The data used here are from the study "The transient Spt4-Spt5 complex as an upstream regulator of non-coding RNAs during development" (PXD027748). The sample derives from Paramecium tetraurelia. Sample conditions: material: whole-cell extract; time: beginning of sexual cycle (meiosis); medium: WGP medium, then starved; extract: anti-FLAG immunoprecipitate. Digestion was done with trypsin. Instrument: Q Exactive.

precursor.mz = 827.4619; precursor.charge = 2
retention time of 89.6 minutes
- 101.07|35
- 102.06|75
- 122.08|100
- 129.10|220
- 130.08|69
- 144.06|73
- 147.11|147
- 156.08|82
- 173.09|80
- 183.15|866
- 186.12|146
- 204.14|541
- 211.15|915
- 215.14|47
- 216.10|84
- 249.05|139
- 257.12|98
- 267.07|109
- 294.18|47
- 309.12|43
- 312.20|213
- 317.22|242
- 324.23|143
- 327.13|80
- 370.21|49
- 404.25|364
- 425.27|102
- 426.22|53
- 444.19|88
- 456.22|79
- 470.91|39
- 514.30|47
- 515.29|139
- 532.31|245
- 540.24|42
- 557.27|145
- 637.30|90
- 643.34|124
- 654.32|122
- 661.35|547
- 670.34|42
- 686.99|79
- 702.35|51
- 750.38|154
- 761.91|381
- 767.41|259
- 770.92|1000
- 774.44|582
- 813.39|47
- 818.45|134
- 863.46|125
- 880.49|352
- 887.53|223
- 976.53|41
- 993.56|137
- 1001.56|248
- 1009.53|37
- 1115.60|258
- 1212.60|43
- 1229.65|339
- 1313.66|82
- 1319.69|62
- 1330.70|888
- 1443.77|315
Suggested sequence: IPITNNNIIEQSLGK
Certainty: 99%
Chemical formula: C72H124N20O24; Error: -0.3 ppm; Cleavages seen: 14 of 14; Neutral mass: 1652.909 Da; Order not shown by the fragments: none
Peak identities: 147.11 [y1]; 204.14 [y2]; 317.22 [y3]; 404.25 [y4]; 532.31 [y5]; 661.35 [y6]; 774.44 [y7]; 887.53 [y8]; 1001.56 [y9]; 1115.60 [y10]; 1229.65 [y11]; 1330.70 [y12]; 1443.77 [y13]; 770.92 [y14++]; 211.15 [b2]; 324.23 [b3]; 767.41 [b7]; 880.49 [b8]; 129.10 [y1-H2O]; 186.12 [y2-H2O]; 514.30 [y5-H2O]; 515.29 [y5-NH3]; 643.34 [y6-H2O]; 1313.66 [y12-NH3]; 761.91 [y14-H2O++]; 750.38 [b7-NH3]; 863.46 [b8-NH3]; 1319.69 [b12-H2O]; 183.15 [a2]; 215.14 [IT internal]; 216.10 [TN internal]; 444.19 [TNNN internal]; 456.22 [NNNI internal]; 654.32 [PITNNN internal]; 101.07 [immonium Q]; 102.06 [immonium E]